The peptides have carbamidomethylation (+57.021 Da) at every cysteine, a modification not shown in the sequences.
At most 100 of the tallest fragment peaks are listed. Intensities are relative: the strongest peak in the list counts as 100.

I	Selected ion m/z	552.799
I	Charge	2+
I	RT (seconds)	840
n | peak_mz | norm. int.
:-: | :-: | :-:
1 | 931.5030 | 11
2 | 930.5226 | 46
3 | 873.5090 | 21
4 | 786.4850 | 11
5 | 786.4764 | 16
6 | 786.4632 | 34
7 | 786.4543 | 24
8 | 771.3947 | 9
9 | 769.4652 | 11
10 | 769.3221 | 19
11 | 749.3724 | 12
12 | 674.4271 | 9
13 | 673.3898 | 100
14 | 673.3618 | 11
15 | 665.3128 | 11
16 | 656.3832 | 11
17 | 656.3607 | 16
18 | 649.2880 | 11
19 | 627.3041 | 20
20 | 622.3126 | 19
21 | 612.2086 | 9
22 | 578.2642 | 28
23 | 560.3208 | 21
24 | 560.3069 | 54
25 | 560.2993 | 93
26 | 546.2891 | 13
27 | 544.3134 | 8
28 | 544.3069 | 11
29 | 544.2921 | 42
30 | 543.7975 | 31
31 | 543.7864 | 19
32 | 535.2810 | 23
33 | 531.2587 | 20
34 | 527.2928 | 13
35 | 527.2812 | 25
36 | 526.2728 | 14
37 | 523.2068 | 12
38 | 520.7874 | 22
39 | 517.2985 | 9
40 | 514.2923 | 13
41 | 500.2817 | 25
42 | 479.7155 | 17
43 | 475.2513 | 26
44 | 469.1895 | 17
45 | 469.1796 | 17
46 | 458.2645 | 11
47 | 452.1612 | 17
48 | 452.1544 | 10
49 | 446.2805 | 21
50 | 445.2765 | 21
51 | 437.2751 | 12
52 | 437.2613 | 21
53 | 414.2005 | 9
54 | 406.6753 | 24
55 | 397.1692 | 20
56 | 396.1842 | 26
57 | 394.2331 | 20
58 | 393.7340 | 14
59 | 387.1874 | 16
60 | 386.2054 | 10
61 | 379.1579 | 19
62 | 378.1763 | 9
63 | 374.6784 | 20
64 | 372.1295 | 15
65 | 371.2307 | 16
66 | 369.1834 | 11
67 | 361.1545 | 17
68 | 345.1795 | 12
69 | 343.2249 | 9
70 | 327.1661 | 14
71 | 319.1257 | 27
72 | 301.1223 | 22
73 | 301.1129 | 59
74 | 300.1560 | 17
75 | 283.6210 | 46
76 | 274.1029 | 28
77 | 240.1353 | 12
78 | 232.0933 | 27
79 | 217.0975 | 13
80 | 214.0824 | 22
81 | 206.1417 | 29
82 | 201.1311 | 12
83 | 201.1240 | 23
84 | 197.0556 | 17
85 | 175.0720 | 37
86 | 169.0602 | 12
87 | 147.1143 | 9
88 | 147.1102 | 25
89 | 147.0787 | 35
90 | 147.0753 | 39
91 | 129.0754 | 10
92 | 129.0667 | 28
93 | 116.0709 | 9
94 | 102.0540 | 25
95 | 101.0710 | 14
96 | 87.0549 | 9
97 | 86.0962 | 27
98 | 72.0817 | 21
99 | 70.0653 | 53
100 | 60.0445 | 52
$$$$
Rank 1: EKSSLGNELK - very likely, 90%
Chemical formula: C46H81N13O18
Calculated monoisotopic mass: 1103.5823 Da
Intensity explained: 21%
Bonds covered: 4 of 9
Observed mass: 1103.583 Da
Residues the ladder does not order: E1-S3, G6-L9
Peak identities: {"y1": 147.1143, "y5": 560.3069, "y6": 673.3898, "b3": 345.1795, "y3-H2O": 371.2307, "y6-NH3": 656.3607, "b2-H2O": 240.1353, "b3-H2O": 327.1661, "b4-H2O": 414.2005, "b5-H2O": 527.2812, "a1": 102.0540, "precursor-H2O++": 543.7975, "precursor-NH3++": 544.2921, "imm(S)": 60.0445, "imm(L/I)": 86.0962, "imm(N)": 87.0549}

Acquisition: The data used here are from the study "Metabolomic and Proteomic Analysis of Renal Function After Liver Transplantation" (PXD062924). This one is from Homo sapiens. Sample details: run type: pooled QC; method: iterative MS/MS, 8 µl injection, HSA/immunoglobulin depleted. The peptides result from digestion with trypsin. MS2 fragmentation method: CID.